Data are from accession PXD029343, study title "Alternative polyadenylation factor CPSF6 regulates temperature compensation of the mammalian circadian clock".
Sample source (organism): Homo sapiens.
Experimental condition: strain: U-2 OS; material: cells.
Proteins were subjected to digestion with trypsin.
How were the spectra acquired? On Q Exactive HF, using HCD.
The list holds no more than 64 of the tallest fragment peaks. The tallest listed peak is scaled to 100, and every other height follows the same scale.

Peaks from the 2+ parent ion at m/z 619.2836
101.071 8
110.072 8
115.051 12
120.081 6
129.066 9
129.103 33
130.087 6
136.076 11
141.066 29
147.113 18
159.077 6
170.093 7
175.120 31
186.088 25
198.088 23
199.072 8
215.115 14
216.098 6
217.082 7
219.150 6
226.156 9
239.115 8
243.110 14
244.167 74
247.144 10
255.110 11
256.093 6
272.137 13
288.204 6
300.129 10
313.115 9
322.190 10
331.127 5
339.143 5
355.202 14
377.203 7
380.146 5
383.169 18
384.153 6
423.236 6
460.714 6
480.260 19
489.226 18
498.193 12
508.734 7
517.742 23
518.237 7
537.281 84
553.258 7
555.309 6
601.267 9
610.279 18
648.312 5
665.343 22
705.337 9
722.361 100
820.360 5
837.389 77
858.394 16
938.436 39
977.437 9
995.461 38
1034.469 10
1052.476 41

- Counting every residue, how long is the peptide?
  The peptide is 14 residues long.

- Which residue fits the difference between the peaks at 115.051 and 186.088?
  The two peaks differ by 71.037; this matches alanine (A), residue mass 71.037.

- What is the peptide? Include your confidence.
  GGAGGTDGQGGTFR
Reliability: 99%

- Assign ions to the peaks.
  101.071 (Q immonium), 115.051 (b2+), 120.081 (F immonium), 129.066 (internal GA), 141.066 (internal GT-H2O), 159.077 (internal GT), 175.120 (y1+), 186.088 (b3+), 198.088 (internal GGT-H2O), 199.072 (internal TD-H2O), 215.115 (a4+), 216.098 (internal GGT), 217.082 (internal TD), 243.110 (b4+), 272.137 (a5+), 300.129 (b5+), 322.190 (y2+), 331.127 (internal GGTD), 383.169 (b6-H2O+), 423.236 (y3+), 460.714 (y9-H2O++), 480.260 (y4+), 489.226 (y10-H2O++), 498.193 (b7-H2O+), 517.742 (y11-H2O++), 518.237 (y11-NH3++), 537.281 (y5+), 553.258 (y12-H2O++), 610.279 (parent-H2O++), 648.312 (y6-NH3+), 665.343 (y6+), 705.337 (y7-NH3+), 722.361 (y7+), 820.360 (y8-NH3+), 837.389 (y8+), 938.436 (y9+), 977.437 (y10-H2O+), 995.461 (y10+), 1034.469 (y11-H2O+), 1052.476 (y11+)